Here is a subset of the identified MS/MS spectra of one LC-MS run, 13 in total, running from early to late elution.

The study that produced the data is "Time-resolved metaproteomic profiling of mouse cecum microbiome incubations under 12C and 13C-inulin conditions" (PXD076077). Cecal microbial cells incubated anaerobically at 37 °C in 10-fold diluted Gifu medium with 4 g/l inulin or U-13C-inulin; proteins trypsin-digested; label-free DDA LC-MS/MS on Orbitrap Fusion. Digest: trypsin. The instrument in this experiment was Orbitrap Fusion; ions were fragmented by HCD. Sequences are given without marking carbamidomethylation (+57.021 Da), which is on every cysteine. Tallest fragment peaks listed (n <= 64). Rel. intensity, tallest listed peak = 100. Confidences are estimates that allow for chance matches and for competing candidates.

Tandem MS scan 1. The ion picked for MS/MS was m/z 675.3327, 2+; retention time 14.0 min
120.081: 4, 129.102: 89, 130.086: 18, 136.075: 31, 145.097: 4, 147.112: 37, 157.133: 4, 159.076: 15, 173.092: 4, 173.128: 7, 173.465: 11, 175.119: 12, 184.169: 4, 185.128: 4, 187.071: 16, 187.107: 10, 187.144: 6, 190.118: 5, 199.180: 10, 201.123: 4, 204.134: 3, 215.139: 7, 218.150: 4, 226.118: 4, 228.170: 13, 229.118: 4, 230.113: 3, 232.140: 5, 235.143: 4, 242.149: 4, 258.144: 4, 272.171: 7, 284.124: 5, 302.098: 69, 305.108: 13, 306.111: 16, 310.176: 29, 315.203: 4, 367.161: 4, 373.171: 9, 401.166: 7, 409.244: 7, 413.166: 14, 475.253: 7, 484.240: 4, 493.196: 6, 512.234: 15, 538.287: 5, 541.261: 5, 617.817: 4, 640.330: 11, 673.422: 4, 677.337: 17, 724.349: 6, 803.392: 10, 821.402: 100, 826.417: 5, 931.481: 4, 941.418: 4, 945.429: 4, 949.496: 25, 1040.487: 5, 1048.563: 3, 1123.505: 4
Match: DADVKPGEEVYK
Match confidence: secure
Could also be: none found
Intensity explained: 71%
Residues the ladder does not order: G7-E8
Annotation: y1 at 147.112, y2 at 310.176, y3 at 409.244, y4 at 538.287, y6 at 724.349, y7 at 821.402, y8 at 949.496, y8^2+ at 475.253, y9 at 1048.563, y11^2+ at 617.817, b2 at 187.071, b3 at 302.098, b4 at 401.166, b9 at 941.418, b10 at 1040.487, y1-H2O at 129.102, y1-NH3 at 130.086, y7-H2O at 803.392, y8-H2O at 931.481, b5-NH3 at 512.234, a2 at 159.076, a4 at 373.171, internal-EV-CO at 201.123, internal-VK at 228.170, internal-EV at 229.118, internal-PGE at 284.124, internal-PGEE at 413.166, Y immonium at 136.075

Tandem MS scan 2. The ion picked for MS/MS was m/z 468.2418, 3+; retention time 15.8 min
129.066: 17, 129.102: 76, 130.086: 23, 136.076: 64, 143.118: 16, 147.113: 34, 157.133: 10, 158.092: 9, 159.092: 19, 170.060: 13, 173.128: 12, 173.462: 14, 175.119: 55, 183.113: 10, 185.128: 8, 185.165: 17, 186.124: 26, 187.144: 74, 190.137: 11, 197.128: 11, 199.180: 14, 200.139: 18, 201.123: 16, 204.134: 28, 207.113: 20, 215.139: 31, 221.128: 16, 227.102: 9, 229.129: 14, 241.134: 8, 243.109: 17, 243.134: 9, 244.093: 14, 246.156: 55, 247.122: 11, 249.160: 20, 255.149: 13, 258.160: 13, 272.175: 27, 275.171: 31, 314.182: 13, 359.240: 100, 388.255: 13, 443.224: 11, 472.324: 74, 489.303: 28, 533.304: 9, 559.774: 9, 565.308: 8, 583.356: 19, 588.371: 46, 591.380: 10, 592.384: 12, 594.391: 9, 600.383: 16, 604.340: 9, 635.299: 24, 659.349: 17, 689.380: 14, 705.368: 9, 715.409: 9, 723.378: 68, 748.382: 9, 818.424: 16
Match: AKNEMNDQLIAR
Match confidence: secure
Could also be: none found
Intensity explained: 28%
Residues the ladder does not order: A1-K2, M5-N6
Annotation: y1 at 175.119, y2 at 246.156, y3 at 359.240, y4 at 472.324, y5 at 600.383, y6 at 715.409, b2 at 200.139, b3 at 314.182, b4 at 443.224, y1-NH3 at 158.092, y2-NH3 at 229.129, y5-NH3 at 583.356, b2-NH3 at 183.113

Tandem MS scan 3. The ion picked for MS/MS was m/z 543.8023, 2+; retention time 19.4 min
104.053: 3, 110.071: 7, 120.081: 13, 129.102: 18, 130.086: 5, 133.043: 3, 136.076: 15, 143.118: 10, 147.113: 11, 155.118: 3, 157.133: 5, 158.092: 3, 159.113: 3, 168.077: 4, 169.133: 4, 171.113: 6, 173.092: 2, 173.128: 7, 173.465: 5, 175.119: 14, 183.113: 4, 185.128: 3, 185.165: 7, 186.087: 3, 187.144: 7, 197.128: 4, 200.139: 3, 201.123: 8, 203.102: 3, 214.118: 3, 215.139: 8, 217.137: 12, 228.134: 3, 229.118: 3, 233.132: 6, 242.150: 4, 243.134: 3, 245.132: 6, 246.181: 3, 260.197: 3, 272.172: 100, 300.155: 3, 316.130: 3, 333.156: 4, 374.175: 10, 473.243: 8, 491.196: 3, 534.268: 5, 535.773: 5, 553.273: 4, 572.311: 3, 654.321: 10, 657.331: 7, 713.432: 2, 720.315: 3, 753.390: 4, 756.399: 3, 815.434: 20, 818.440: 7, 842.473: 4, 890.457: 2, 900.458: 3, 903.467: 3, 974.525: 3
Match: MLEVVKDPR
Match confidence: secure
Could also be: none found
Intensity explained: 46%
Residues the ladder does not order: M1-L2, K6-D7
Annotation: y1 at 175.119, y2 at 272.172, y6 at 713.432, y7 at 842.473, b2 at 245.132, b3 at 374.175, b4 at 473.243, b5 at 572.311, b7 at 815.434, y1-NH3 at 158.092, a2 at 217.137, internal-EV-CO at 201.123, internal-LE-CO at 215.139, internal-EV at 229.118, internal-LE at 243.134, M immonium at 104.053

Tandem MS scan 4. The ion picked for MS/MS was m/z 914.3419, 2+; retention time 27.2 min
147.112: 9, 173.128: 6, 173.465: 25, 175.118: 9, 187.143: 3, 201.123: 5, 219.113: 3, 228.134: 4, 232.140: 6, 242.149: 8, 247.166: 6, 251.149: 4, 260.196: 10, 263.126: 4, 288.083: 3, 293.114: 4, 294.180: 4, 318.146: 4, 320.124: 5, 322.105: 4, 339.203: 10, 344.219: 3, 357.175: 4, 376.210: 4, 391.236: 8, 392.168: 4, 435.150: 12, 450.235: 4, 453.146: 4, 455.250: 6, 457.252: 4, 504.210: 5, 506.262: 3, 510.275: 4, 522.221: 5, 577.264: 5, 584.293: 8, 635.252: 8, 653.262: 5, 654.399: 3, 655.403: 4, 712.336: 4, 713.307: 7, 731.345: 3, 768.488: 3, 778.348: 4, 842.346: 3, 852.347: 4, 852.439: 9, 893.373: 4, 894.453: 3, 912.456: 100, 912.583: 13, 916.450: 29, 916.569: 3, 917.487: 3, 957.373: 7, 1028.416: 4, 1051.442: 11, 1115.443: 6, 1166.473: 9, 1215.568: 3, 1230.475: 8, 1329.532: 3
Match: FGDDYDSADEGNM(+15.99)YGR
Match confidence: probable
Could also be: none found
Intensity explained: 20%
Residues the ladder does not order: F1-D3, G11-Y14
Annotation: y1 at 175.118, y2 at 232.140, y6 at 713.307, y7 at 842.346, y8 at 957.373, y9 at 1028.416, y10 at 1115.443, y11 at 1230.475, b3 at 320.124, b4 at 435.150, y7-CH4SO at 778.348, y8-CH4SO at 893.373, y10-CH4SO at 1051.442, y11-CH4SO at 1166.473, y12-CH4SO at 1329.532

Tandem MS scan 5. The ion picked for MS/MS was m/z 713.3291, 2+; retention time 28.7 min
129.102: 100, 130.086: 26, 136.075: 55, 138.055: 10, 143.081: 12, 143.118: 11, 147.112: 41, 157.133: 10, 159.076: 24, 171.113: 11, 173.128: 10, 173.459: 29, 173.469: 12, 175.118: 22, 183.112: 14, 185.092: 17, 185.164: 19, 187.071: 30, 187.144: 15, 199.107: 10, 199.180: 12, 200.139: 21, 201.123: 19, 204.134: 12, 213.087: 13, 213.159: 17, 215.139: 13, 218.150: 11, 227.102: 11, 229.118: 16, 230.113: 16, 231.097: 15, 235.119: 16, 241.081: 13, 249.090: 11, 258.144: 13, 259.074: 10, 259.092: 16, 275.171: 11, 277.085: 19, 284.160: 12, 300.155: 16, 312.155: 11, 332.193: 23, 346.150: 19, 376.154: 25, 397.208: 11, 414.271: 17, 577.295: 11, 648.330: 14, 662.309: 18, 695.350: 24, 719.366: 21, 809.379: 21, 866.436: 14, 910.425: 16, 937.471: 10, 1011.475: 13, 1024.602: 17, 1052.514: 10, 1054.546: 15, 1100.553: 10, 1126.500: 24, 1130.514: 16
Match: DAIDTTFTNDGQK
Match confidence: secure
Could also be: none found
Intensity explained: 33%
Residues the ladder does not order: D1-A2, T8-D10
Annotation: y1 at 147.112, y2 at 275.171, y3 at 332.193, y6 at 662.309, y7 at 809.379, y8 at 910.425, y9 at 1011.475, y10 at 1126.500, b2 at 187.071, b3 at 300.155, y1-H2O at 129.102, y1-NH3 at 130.086, y2-NH3 at 258.144, a2 at 159.076

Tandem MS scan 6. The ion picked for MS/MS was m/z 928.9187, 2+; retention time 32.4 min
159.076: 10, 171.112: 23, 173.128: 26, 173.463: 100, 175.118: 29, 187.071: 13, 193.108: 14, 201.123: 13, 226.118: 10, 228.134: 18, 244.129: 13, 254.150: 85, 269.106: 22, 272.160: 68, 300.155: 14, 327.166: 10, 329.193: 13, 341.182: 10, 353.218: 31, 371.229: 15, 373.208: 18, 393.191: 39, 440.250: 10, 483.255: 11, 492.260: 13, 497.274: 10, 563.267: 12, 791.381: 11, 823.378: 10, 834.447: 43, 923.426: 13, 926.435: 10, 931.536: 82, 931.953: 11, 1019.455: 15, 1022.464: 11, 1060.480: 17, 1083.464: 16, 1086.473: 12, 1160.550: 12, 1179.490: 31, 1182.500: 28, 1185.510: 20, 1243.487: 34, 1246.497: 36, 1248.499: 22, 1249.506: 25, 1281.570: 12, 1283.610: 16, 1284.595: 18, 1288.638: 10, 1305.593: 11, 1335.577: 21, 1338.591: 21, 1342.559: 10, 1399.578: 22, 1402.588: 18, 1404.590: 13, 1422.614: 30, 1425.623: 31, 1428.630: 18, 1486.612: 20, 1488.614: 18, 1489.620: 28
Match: GITVSGVCCTSNEVAM(+15.99)R
Match confidence: secure
Could also be: none found
Intensity explained: 41%
Residues the ladder does not order: G1-I2, T10-E13, A15-M16
Annotation: y1 at 175.118, y3 at 393.191, y4 at 492.260, y8 at 923.426, y9 at 1083.464, y10 at 1243.487, y11 at 1342.559, y12 at 1399.578, y13 at 1486.612, b2 at 171.112, b3 at 272.160, b4 at 371.229, y3-CH4SO at 329.193, y9-CH4SO at 1019.455, y10-CH4SO at 1179.490, y12-CH4SO at 1335.577, y13-CH4SO at 1422.614, b3-H2O at 254.150, b4-H2O at 353.218, b5-H2O at 440.250, b6-H2O at 497.274, internal-VSG-H2O at 226.118, internal-VSG at 244.129, internal-EVA at 300.155

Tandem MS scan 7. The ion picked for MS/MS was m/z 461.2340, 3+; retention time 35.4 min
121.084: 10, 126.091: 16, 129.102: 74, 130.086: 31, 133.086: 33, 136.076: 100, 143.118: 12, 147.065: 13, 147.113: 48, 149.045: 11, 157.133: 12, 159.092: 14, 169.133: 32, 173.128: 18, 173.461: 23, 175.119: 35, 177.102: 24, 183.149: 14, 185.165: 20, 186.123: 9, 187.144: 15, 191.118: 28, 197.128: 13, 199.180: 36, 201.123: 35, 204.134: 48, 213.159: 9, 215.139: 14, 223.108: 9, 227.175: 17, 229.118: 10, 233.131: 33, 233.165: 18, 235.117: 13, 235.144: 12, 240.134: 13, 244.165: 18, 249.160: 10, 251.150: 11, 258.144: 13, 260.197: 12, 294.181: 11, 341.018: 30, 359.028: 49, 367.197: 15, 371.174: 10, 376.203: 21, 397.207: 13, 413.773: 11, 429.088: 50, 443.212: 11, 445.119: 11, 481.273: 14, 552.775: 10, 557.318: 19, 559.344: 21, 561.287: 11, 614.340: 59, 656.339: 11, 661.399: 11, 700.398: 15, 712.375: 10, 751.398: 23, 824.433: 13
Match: M(+15.99)ICPLHGPVWR
Match confidence: secure
Could also be: none found
Intensity explained: 18%
Residues the ladder does not order: M1-I2, P4-L5, P8-W10
Annotation: y1 at 175.119, y4 at 557.318, y5 at 614.340, y6 at 751.398, y6^2+ at 376.203, y8^2+ at 481.273, y9^2+ at 561.287, y9-NH3^2+ at 552.775, b2-CH4SO at 197.128, a2 at 233.131, W immonium at 159.092

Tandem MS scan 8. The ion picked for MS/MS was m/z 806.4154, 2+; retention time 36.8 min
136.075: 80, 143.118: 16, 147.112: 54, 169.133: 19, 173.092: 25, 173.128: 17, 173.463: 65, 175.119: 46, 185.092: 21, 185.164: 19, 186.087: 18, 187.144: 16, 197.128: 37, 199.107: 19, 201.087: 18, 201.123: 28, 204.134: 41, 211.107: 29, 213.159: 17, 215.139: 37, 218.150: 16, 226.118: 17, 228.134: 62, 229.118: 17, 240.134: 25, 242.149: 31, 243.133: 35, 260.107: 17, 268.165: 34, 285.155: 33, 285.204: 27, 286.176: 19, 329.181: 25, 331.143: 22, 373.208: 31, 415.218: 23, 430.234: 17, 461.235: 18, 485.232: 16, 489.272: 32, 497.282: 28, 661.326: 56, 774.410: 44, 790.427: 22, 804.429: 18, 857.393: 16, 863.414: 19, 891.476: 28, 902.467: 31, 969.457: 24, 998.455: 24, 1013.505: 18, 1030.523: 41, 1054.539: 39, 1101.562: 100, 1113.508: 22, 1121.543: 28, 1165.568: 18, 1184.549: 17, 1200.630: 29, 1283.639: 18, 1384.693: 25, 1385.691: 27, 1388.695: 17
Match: VQTTQYTSSLENIK
Match confidence: secure
Could also be: none found
Intensity explained: 23%
Residues the ladder does not order: V1-Q2, T4-Q5, S8-I13
Annotation: y1 at 147.112, y7 at 790.427, y8 at 891.476, y9 at 1054.539, y11 at 1283.639, y12 at 1384.693, b2 at 228.134, b3 at 329.181, y10-NH3 at 1165.568, b2-NH3 at 211.107, Y immonium at 136.075, y12 isotope at 1385.691

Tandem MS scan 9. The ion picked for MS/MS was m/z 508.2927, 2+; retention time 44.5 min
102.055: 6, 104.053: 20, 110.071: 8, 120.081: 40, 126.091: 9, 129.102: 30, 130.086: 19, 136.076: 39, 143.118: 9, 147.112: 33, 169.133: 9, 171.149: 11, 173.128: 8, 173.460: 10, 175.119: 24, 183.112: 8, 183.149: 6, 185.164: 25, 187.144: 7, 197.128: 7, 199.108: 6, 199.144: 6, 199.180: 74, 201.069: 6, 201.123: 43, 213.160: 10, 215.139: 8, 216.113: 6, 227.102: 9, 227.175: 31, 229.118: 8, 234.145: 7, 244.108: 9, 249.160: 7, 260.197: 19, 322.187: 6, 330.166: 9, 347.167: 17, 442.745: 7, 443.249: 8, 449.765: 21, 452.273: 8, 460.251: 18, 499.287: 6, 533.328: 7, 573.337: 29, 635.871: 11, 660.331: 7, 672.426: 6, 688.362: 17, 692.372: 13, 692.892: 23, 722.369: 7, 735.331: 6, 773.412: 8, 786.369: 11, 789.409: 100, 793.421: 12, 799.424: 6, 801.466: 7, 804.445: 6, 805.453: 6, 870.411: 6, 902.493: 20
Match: ILTDLIGDR
Match confidence: secure
Could also be: none found
Intensity explained: 37%
Residues the ladder does not order: G7-D8
Annotation: y1 at 175.119, y3 at 347.167, y4 at 460.251, y5 at 573.337, y6 at 688.362, y7 at 789.409, y8 at 902.493, b2 at 227.175, b4 at 443.249, y8-H2O^2+ at 442.745, a2 at 199.180, p-H2O^2+ at 499.287, internal-LTD at 330.166

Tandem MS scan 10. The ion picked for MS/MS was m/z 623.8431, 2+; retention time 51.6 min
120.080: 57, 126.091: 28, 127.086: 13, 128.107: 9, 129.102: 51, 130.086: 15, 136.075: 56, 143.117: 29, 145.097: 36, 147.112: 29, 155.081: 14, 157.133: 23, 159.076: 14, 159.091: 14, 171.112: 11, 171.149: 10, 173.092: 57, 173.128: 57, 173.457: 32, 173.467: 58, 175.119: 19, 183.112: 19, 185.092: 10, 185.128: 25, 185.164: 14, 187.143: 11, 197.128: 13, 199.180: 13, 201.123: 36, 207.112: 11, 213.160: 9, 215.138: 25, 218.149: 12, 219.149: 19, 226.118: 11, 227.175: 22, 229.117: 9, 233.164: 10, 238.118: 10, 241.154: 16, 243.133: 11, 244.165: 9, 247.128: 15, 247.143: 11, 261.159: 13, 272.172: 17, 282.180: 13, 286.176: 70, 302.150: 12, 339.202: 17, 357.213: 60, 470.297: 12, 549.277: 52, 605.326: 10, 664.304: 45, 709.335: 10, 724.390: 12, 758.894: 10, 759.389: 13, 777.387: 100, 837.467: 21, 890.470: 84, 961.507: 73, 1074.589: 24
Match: TALAILDYNPR
Match confidence: secure
Could also be: none found
Intensity explained: 53%
Residues the ladder does not order: T1-A2, Y8-N9
Annotation: y1 at 175.119, y2 at 272.172, y4 at 549.277, y5 at 664.304, y6 at 777.387, y7 at 890.470, y8 at 961.507, y9 at 1074.589, b2 at 173.092, b3 at 286.176, b4 at 357.213, b5 at 470.297, b2-H2O at 155.081, b4-H2O at 339.202, a2 at 145.097, internal-AL-CO at 157.133, internal-AL at 185.128, internal-IL-CO at 199.180, internal-LD-CO at 201.123, internal-IL at 227.175, internal-LD at 229.117, Y immonium at 136.075

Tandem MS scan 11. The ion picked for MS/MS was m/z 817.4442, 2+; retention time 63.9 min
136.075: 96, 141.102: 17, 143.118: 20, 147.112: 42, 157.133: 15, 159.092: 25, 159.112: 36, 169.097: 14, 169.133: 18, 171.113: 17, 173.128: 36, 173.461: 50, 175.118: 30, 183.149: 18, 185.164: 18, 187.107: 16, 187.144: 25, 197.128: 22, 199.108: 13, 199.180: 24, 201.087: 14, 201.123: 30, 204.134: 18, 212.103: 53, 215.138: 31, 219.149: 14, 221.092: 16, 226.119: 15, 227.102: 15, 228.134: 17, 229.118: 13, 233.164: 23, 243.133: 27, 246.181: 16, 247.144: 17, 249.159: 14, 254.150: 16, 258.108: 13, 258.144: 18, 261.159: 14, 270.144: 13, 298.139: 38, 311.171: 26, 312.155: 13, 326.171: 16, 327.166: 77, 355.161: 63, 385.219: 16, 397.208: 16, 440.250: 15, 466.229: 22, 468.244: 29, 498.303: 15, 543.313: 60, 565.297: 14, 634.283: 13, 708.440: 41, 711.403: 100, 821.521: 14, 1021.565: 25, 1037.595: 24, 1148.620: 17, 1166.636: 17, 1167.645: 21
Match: (-17.03)-QSGVIETDLPILHTK
Match confidence: secure
Could also be: none found
Intensity explained: 24%
Residues the ladder does not order: Q1-V4, T7-D8, P10-I11, H13-T14
Annotation: y1 at 147.112, y3 at 385.219, y4 at 498.303, y6 at 708.440, y7 at 821.521, y9 at 1037.595, y10 at 1166.636, b4 at 355.161, b5 at 468.244, y10-H2O at 1148.620, a4 at 327.166, a5 at 440.250, y10 isotope at 1167.645

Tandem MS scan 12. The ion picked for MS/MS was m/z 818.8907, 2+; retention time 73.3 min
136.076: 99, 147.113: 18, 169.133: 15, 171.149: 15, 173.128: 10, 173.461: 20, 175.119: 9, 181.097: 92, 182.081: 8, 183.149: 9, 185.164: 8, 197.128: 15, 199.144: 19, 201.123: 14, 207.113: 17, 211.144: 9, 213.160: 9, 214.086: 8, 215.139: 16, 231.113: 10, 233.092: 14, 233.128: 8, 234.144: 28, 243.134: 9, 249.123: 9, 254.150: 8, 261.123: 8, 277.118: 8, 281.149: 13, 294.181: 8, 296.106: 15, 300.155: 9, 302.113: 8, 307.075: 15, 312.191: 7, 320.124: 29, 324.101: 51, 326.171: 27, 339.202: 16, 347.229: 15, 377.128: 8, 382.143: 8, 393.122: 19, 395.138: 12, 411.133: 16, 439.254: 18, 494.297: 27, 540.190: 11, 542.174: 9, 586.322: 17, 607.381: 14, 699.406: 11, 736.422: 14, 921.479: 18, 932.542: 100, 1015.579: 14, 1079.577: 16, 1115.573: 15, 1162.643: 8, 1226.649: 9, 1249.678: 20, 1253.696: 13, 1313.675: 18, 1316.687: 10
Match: YCSFM(+15.99)PVEIFLSK
Match confidence: secure
Could also be: none found
Intensity explained: 61%
Residues the ladder does not order: Y1-C2, P6-V7
Annotation: y1 at 147.113, y2 at 234.144, y3 at 347.229, y4 at 494.297, y5 at 607.381, y6 at 736.422, y8 at 932.542, y9 at 1079.577, y10 at 1226.649, y11 at 1313.675, b2 at 324.101, b3 at 411.133, y9-CH4SO at 1015.579, y10-CH4SO at 1162.643, y11-CH4SO at 1249.678, b3-H2O at 393.122, b4-H2O at 540.190, a2 at 296.106, internal-PV-CO at 169.133, internal-LS-CO at 173.128, internal-PV at 197.128, internal-LS at 201.123, internal-EI-CO at 215.139, internal-EI at 243.134, internal-PVE at 326.171, internal-CSF-H2O at 377.128, internal-SFM(+15.99) at 382.143, internal-CSF at 395.138, internal-PVEI at 439.254, internal-CSFM(+15.99) at 542.174, internal-PVEIF at 586.322, internal-PVEIFL at 699.406, Y immonium at 136.076

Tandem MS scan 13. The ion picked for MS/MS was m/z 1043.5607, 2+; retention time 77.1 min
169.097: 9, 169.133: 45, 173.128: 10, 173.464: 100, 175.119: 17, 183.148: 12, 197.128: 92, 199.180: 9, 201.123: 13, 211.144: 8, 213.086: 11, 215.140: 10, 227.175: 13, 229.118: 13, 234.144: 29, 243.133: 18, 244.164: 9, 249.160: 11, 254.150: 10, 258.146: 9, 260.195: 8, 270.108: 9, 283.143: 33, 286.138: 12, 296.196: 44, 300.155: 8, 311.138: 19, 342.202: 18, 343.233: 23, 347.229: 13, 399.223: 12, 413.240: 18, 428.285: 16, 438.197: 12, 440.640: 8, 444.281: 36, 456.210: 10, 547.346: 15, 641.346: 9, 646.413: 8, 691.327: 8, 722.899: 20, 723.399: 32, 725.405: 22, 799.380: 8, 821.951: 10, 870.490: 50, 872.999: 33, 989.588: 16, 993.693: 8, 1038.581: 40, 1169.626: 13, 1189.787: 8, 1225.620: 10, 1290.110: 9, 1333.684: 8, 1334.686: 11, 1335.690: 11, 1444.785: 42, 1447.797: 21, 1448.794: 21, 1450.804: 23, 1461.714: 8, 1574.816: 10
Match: LLDAVLEYMPAPTDIPSIK
Match confidence: secure
Could also be: none found
Intensity explained: 19%
Residues the ladder does not order: E7-Y8, P10-A11, P12-I15, I18-K19
Annotation: y2 at 260.195, y3 at 347.229, y4 at 444.281, y8 at 870.490, y10 at 1038.581, y11 at 1169.626, y13 at 1461.714, y14 at 1574.816, b2 at 227.175, b3 at 342.202, b4 at 413.240, a2 at 199.180